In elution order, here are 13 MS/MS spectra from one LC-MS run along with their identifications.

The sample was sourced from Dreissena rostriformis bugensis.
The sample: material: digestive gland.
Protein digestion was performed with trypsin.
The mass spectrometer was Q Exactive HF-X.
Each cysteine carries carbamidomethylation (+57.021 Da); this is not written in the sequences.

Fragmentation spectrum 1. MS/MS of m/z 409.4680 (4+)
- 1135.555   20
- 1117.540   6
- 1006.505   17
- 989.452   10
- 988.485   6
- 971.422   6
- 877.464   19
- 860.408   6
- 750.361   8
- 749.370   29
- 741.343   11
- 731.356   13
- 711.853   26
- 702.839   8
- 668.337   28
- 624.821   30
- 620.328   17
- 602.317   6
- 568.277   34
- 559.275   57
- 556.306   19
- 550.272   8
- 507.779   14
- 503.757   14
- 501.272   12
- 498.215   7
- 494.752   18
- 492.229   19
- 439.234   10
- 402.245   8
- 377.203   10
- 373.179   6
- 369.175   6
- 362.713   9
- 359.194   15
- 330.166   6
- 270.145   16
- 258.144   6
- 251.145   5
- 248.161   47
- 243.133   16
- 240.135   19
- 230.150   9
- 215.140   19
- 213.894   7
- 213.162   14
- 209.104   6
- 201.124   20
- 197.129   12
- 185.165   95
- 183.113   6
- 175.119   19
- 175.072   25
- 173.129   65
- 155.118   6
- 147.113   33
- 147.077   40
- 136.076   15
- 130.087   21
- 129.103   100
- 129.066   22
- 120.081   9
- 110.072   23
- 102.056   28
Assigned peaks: y1 = 147.113 | y2 = 248.161 | y3 = 377.203 | y4 = 492.229 | y5 = 620.328 | y6 = 749.370 | y7 = 877.464 | y7++ = 439.234 | y8 = 1006.505 | y8++ = 503.757 | y9 = 1135.555 | y9++ = 568.277 | y10++ = 624.821 | y11++ = 668.337 | y12++ = 711.853 | b2 = 213.162 | y1-H2O = 129.103 | y1-NH3 = 130.087 | y2-H2O = 230.150 | y3-H2O = 359.194 | y5-H2O = 602.317 | y6-H2O = 731.356 | y8-H2O++ = 494.752 | y9-H2O = 1117.540 | y9-H2O++ = 559.275 | a2 = 185.165 | SS-CO internal = 147.077 | IS-CO internal = 173.129 | SS internal = 175.072 | IS-H2O internal = 183.113 | IS internal = 201.124 | IE-CO internal = 215.140 | EK-H2O internal = 240.135 | IE internal = 243.133 | EK internal = 258.144 | SIE internal = 330.166 | immonium E = 102.056
Candidate: VISSIEEKEKDETK
Certainty: near certain

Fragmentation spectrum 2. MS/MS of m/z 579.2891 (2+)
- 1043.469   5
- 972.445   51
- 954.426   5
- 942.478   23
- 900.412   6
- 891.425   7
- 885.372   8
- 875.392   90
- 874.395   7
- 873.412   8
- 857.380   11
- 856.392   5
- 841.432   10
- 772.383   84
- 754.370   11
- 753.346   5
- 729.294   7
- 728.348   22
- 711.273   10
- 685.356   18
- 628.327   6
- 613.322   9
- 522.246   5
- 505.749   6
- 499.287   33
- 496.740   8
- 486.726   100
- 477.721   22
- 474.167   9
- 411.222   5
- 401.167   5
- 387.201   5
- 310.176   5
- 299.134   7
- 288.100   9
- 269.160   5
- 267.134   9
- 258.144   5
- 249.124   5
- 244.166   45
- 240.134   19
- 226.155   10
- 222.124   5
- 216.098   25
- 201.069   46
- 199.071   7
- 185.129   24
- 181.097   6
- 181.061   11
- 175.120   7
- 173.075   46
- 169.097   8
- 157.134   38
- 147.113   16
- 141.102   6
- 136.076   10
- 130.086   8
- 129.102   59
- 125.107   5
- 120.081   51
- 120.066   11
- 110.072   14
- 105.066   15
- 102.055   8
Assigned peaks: y1 = 147.113 | y2 = 310.176 | y3 = 411.222 | y5 = 613.322 | y6 = 728.348 | y7 = 841.432 | y8 = 942.478 | b2 = 216.098 | y1-H2O = 129.102 | y1-NH3 = 130.086 | b2-NH3 = 199.071 | b3-H2O = 299.134 | immonium Y = 136.076
Candidate: SQTIDTTTYK
Certainty: very likely

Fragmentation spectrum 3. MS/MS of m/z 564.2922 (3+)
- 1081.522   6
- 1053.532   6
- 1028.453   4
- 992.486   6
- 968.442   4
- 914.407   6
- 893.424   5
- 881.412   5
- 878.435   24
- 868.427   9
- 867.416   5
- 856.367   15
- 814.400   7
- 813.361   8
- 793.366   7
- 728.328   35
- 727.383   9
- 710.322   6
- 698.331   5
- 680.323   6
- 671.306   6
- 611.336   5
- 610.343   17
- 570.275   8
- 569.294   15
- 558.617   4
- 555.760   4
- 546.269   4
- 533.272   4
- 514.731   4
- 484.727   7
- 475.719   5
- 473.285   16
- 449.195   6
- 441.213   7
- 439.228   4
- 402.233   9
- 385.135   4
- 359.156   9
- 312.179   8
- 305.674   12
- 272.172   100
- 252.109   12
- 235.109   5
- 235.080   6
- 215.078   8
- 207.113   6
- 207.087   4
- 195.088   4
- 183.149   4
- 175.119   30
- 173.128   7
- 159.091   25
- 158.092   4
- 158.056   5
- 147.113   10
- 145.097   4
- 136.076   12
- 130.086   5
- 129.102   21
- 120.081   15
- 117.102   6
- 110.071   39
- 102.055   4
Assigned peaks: y1 = 175.119 | y4 = 473.285 | y5 = 610.343 | y5++ = 305.674 | b7 = 881.412 | b7++ = 441.213 | b8 = 968.442 | b8++ = 484.727 | b9 = 1081.522 | y1-NH3 = 158.092 | b8-H2O++ = 475.719 | a9 = 1053.532 | parent-NH3+++ = 558.617 | immonium E = 102.055 | immonium H = 110.071
Candidate: HIRDETESLHNALR
Certainty: very likely

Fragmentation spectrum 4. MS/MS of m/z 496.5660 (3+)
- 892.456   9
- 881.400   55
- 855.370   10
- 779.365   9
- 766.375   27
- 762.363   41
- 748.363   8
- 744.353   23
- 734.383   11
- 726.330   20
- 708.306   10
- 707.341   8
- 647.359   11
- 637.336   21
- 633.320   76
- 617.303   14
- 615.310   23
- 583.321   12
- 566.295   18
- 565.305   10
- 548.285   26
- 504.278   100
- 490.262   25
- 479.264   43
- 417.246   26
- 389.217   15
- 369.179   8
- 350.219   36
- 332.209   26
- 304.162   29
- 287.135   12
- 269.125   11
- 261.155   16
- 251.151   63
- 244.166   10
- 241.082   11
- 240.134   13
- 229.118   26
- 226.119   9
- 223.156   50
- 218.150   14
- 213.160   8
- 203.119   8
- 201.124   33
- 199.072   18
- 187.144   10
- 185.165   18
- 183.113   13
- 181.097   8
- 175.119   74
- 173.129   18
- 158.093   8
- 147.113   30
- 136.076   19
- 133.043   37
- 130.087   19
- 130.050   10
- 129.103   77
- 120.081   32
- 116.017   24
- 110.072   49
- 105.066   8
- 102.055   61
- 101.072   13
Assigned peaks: y1 = 175.119 | y2 = 304.162 | y3 = 417.246 | y4 = 504.278 | y5 = 633.320 | y6 = 762.363 | b2 = 251.151 | b3 = 350.219 | b4 = 479.264 | b4++ = 240.134 | b5 = 566.295 | b6 = 726.330 | b7 = 855.370 | y1-NH3 = 158.093 | y2-NH3 = 287.135 | y5-H2O = 615.310 | y6-H2O = 744.353 | b3-H2O = 332.209 | b5-H2O = 548.285 | a2 = 223.156 | SL-CO internal = 173.129 | SL-H2O internal = 183.113 | IV-CO internal = 185.165 | SL internal = 201.124 | IV internal = 213.160 | VE internal = 229.118 | immonium E = 102.055 | immonium H = 110.072 | immonium C(cam) = 133.043
Candidate: HIVESCEESLER
Certainty: near certain

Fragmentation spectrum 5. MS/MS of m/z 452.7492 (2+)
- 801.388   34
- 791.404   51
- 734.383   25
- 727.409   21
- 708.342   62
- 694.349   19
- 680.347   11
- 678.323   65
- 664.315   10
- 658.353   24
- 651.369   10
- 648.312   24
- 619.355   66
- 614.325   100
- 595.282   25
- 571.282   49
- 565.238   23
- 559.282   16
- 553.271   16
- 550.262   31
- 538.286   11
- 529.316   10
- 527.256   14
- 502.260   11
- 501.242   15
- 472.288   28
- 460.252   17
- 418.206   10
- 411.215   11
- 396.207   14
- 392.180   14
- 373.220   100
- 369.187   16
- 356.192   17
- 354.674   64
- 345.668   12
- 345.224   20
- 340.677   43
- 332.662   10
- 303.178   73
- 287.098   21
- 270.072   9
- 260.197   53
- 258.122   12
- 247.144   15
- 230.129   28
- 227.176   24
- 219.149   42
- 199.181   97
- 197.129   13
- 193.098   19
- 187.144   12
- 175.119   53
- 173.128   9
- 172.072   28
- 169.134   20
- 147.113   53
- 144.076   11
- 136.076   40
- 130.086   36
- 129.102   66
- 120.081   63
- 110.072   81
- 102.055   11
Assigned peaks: y1 = 175.119 | y2 = 303.178 | y3 = 418.206 | y4 = 565.238 | y5 = 678.323 | y6 = 791.404 | y6++ = 396.207 | b2 = 227.176 | y4-CH4SO = 501.242 | y5-CH4SO = 614.325 | y6-CH4SO = 727.409 | a2 = 199.181
Candidate: IILM[Oxidation]DQR
Certainty: near certain

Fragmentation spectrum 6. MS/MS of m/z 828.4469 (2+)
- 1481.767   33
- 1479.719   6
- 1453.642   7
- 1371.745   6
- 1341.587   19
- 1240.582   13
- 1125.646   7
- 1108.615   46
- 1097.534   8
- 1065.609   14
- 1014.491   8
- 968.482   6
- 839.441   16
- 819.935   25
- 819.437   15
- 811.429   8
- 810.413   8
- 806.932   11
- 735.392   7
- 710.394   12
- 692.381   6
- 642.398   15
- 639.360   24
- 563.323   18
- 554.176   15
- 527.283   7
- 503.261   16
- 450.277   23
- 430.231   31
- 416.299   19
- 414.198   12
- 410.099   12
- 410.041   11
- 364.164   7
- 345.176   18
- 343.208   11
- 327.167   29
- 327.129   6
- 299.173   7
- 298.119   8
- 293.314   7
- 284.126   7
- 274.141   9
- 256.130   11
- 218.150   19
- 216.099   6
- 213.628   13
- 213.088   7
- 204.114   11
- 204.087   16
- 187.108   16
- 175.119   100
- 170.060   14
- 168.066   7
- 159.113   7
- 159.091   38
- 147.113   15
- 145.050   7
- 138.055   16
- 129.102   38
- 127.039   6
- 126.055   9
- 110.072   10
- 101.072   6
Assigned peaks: y1 = 175.119 | y3 = 416.299 | y5 = 642.398 | y7++ = 450.277 | y9 = 1125.646 | y9++ = 563.323 | y12++ = 735.392 | b2 = 187.108 | b3 = 274.141 | b4 = 345.176 | b9 = 1014.491 | b11 = 1240.582 | b13 = 1481.767 | y9-NH3 = 1108.615 | b3-H2O = 256.130 | b4-H2O = 327.167 | a2 = 159.113 | parent-H2O++ = 819.437 | parent-NH3++ = 819.935 | immonium W = 159.091
Candidate: SVSAWPETRPEIKR
Certainty: near certain

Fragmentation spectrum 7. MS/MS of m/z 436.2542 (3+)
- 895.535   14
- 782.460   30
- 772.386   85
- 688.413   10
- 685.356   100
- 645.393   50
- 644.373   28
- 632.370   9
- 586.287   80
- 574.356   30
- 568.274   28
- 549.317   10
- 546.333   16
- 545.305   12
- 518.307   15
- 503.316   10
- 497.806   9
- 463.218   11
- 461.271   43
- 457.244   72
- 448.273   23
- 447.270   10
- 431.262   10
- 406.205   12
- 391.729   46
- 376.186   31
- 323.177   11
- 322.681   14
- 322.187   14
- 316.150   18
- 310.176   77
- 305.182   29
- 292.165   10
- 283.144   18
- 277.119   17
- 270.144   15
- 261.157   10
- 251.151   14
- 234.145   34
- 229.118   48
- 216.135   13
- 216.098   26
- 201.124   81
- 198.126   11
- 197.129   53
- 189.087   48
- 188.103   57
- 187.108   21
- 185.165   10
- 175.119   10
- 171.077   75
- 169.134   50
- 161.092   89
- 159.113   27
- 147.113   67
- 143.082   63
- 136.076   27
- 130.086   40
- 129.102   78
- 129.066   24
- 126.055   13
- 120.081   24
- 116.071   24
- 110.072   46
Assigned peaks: y1 = 147.113 | y2 = 234.145 | y3 = 305.182 | y5 = 461.271 | y6 = 574.356 | y7 = 645.393 | y8 = 782.460 | y8++ = 391.729 | y9 = 895.535 | y9++ = 448.273 | y10++ = 497.806 | y11++ = 546.333 | b2 = 216.098 | y1-H2O = 129.102 | y1-NH3 = 130.086 | y2-H2O = 216.135 | b6-H2O++ = 322.681 | a2 = 188.103 | IHA internal = 322.187 | PVIH internal = 447.270 | PVIHA internal = 518.307 | immonium H = 110.072
Candidate: NTPVIHAIGVASK
Certainty: near certain

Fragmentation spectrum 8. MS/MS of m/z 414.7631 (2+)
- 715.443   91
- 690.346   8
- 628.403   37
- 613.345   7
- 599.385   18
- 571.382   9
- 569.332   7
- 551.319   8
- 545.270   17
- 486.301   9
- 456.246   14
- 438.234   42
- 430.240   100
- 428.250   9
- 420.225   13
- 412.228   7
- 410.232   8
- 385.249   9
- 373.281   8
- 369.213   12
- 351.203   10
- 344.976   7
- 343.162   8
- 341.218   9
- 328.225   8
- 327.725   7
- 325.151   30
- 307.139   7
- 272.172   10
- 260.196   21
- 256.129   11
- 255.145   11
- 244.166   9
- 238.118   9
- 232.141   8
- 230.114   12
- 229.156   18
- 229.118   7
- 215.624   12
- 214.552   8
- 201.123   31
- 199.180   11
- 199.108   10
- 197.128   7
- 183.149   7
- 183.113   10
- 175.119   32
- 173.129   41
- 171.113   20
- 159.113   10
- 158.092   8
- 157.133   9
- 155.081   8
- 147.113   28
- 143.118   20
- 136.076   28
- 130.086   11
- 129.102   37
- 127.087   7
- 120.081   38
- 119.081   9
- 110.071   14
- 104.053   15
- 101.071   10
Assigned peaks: y1 = 147.113 | y2 = 260.196 | y3 = 373.281 | y5 = 571.382 | y6 = 628.403 | b2 = 201.123 | b5 = 456.246 | b6 = 569.332 | y1-H2O = 129.102 | y1-NH3 = 130.086 | y4-NH3++ = 229.156 | b2-H2O = 183.113 | b5-H2O = 438.234 | b6-H2O = 551.319 | a2 = 173.129 | a5 = 428.250 | GPT-H2O internal = 238.118 | GPT internal = 256.129 | TII internal = 328.225 | SGPT internal = 343.162 | GPTI internal = 369.213
Candidate: ISGPTIIK
Certainty: near certain

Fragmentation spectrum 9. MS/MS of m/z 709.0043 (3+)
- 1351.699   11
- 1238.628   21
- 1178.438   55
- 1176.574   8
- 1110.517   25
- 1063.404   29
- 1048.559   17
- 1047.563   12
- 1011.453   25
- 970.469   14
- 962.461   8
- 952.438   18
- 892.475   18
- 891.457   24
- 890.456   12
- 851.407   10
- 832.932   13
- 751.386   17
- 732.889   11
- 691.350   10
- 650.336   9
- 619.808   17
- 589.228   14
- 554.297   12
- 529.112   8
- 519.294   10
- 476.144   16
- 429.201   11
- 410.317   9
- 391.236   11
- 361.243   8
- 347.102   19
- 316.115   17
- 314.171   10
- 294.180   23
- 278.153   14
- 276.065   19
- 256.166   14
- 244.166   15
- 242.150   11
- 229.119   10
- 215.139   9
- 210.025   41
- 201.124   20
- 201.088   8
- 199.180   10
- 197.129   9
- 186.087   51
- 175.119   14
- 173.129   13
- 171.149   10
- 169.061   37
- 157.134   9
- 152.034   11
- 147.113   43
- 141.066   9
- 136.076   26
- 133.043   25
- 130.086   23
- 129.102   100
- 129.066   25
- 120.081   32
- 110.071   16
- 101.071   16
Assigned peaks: y1 = 147.113 | y2 = 294.180 | y8 = 1011.453 | y9 = 1110.517 | y10 = 1238.628 | y10++ = 619.808 | y11 = 1351.699 | y12++ = 732.889 | y14++ = 832.932 | y15++ = 890.456 | y16++ = 970.469 | b2 = 186.087 | y1-H2O = 129.102 | y1-NH3 = 130.086 | b2-NH3 = 169.061 | AEL internal = 314.171 | DAE internal = 316.115 | CDA internal = 347.102 | CDAE internal = 476.144 | immonium Q = 101.071 | immonium F = 120.081 | immonium C(cam) = 133.043
Candidate: GQCDAELIKVCNENSLFK
Certainty: near certain

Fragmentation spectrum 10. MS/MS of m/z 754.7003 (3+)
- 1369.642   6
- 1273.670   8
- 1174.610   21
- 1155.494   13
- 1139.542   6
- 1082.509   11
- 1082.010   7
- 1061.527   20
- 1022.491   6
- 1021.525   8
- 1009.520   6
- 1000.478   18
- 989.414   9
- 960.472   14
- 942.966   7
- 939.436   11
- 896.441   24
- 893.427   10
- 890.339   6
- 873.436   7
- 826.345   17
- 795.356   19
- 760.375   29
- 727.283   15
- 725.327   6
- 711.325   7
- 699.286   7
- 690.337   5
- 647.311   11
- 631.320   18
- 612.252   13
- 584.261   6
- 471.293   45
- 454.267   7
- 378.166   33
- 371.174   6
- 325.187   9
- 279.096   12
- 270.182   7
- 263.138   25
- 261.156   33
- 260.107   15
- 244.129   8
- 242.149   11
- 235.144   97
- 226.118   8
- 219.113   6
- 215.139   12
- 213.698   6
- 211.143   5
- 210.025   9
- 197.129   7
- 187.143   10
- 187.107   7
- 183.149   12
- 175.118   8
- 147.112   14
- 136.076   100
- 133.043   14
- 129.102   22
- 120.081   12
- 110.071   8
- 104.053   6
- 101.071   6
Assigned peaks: y1 = 147.112 | y2 = 261.156 | y4 = 471.293 | y5 = 631.320 | y8 = 960.472 | y9 = 1061.527 | y10 = 1174.610 | y11 = 1273.670 | y15++ = 893.427 | y16++ = 942.966 | y17++ = 1000.478 | y18++ = 1082.010 | b2 = 263.138 | b3 = 378.166 | b8 = 989.414 | y1-H2O = 129.102 | y2-NH3 = 244.129 | y4-NH3 = 454.267 | a2 = 235.144 | PI-CO internal = 183.149 | LT-CO internal = 187.143 | LT-H2O internal = 197.129 | PI internal = 211.143 | LT internal = 215.139 | VC internal = 260.107 | YD internal = 279.096 | PIN internal = 325.187 | CPI internal = 371.174 | immonium H = 110.071 | immonium C(cam) = 133.043 | immonium Y = 136.076 | y18++ isotope = 1082.509
Candidate: VYDVCTNHVLTTVECPINK
Certainty: near certain

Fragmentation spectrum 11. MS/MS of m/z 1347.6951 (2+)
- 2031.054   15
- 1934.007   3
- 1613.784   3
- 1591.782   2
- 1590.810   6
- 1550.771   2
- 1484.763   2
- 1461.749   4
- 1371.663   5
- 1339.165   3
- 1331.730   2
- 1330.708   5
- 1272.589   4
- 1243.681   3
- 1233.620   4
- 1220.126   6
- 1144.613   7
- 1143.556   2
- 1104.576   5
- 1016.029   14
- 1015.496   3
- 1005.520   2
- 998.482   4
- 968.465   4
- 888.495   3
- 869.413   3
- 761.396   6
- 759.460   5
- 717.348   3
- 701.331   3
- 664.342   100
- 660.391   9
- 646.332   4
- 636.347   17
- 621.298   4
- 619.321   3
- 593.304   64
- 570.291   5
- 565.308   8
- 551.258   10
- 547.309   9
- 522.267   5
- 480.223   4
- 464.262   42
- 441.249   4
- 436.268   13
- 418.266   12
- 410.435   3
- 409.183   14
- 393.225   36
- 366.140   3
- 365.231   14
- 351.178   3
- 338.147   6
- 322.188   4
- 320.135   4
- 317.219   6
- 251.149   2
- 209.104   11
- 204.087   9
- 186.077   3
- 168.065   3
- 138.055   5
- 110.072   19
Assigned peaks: y3 = 317.219 | y4 = 418.266 | y5 = 547.309 | y6 = 660.391 | y7 = 759.460 | y8 = 888.495 | y10 = 1144.613 | y11 = 1243.681 | y12 = 1330.708 | y13 = 1461.749 | y14 = 1590.810 | y17 = 1934.007 | y18 = 2031.054 | y18++ = 1016.029 | y22++ = 1220.126 | b4 = 393.225 | b5 = 464.262 | b6 = 593.304 | b7 = 664.342 | b8 = 761.396 | b10 = 1005.520 | b11 = 1104.576 | b12 = 1233.620 | b15 = 1550.771 | b18++ = 968.465 | b7-H2O = 646.332 | b14-H2O++ = 717.348 | a4 = 365.231 | a5 = 436.268 | a6 = 565.308 | a7 = 636.347 | parent-NH3++ = 1339.165 | HA internal = 209.104 | IH internal = 251.149 | HAE-H2O internal = 320.135 | AIH internal = 322.188 | HAE internal = 338.147 | HAEA internal = 409.183 | PPFV internal = 441.249 | PPFVE internal = 570.291 | PPFVEM internal = 701.331 | immonium H = 110.072
Candidate: AAIHAEAPPFVEMSVQQEVLETGIK
Certainty: near certain

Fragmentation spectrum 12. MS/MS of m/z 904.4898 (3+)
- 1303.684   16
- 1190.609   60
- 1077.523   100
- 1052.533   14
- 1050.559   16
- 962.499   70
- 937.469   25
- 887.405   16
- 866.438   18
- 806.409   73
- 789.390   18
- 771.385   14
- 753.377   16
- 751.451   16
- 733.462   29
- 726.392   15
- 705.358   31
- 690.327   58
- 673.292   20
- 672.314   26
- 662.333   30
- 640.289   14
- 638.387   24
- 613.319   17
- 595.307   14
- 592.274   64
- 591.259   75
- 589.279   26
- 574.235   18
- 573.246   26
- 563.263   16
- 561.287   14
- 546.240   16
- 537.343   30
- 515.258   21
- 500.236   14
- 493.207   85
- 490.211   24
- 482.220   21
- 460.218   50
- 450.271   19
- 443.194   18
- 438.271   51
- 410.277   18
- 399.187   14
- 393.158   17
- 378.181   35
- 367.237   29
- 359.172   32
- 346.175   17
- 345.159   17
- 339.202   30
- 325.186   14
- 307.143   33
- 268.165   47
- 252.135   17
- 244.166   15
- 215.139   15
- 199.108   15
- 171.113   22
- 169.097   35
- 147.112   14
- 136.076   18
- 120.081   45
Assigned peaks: y1 = 147.112 | y2 = 307.143 | y3 = 378.181 | y4 = 493.207 | y5 = 592.274 | y6 = 705.358 | y7 = 806.409 | y9 = 962.499 | y10 = 1077.523 | y11 = 1190.609 | y12 = 1303.684 | b2 = 171.113 | b3 = 268.165 | b4 = 339.202 | b5 = 438.271 | b6 = 537.343 | b7 = 638.387 | y7-NH3 = 789.390 | b8-H2O = 733.462 | a5 = 410.277 | PA internal = 169.097 | TI internal = 215.139 | PAVV internal = 367.237 | PATE internal = 399.187 | PATET internal = 500.236 | PATETL internal = 613.319
Candidate: GLPAVVTISAPATETLIDGVTLVDACK
Certainty: near certain

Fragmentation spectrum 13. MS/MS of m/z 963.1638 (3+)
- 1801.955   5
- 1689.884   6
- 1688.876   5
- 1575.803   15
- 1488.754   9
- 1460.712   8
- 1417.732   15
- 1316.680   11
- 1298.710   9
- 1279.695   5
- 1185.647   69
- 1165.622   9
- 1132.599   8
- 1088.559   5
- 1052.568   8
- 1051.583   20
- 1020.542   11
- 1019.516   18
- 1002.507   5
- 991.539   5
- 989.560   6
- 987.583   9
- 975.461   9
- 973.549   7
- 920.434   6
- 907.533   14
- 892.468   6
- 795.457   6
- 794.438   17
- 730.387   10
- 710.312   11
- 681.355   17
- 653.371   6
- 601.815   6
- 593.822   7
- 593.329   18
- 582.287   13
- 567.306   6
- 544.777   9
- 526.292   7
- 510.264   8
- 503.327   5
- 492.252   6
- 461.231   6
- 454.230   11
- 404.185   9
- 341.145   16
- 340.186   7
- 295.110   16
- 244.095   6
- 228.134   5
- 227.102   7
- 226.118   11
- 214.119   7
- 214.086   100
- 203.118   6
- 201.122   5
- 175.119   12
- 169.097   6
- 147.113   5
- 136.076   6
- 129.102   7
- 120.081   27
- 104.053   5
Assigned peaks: y1 = 147.113 | y9 = 1051.583 | y9++ = 526.292 | y10 = 1165.622 | b6 = 710.312 | b7++ = 404.185 | b8 = 920.434 | b9 = 1019.516 | b9++ = 510.264 | b10 = 1132.599 | y1-H2O = 129.102 | y4-NH3 = 503.327 | y9-CH4SO = 987.583 | immonium M = 104.053 | immonium F = 120.081
Candidate: TLHDENPLVLFSGDALNPSLM[Oxidation]SIFLK
Certainty: very likely
Probably mixed in: FM[Oxidation]PQDIQVILLSATMPDEVLEVTKR/3 at m/z 963.83, with y1 = 175.119 | b2 = 295.110 | b8 = 975.461 | y10 = 1185.647 | y11 = 1316.680 | y12 = 1417.732 | y14 = 1575.803